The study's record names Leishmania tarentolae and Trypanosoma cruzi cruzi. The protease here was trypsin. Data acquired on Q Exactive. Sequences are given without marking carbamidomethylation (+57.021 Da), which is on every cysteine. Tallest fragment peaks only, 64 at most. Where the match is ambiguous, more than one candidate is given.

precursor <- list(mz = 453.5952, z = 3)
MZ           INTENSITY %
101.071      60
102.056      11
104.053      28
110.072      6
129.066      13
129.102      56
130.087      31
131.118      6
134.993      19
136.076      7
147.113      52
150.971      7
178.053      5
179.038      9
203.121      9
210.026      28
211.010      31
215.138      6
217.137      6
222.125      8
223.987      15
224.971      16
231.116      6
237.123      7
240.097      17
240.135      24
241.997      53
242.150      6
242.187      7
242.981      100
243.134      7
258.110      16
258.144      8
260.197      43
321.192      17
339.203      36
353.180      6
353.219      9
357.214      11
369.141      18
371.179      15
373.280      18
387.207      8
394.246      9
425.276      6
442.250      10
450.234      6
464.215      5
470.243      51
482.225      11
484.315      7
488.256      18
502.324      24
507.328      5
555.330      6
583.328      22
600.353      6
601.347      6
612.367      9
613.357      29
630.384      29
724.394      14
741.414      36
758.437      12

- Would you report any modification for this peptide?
  None.

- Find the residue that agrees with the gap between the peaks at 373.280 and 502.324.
  With a residue mass of 129.043, glutamate (E) matches the gap of 129.044.

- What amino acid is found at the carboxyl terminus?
  K, lysine.

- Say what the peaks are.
  147.113 y1 +K
260.197 y2 +L
373.280 y3 +I
502.324 y4 +E
630.384 y5 +Q
758.437 y6 +Q
258.144 b2 +EK
357.214 b3 +V
488.256 b4 +M
129.102 y1-H2O
130.087 y1-NH3
242.187 y2-H2O
484.315 y4-H2O
612.367 y5-H2O
613.357 y5-NH3
741.414 y6-NH3
240.135 b2-H2O
339.203 b3-H2O
470.243 b4-H2O
583.328 b5-H2O
102.056 a1
203.121 internal VM-CO
215.138 internal EI-CO
231.116 internal VM
240.097 internal QE-H2O
242.150 internal LQ
243.134 internal EI
258.110 internal QE
101.071 immonium Q
104.053 immonium M

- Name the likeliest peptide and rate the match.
  EKVMLQQEILK (0.99)

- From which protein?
  Uncharacterized protein (LtaPh_3032500, A0A640KPI4, Leishmania tarentolae), residues 201 to 211.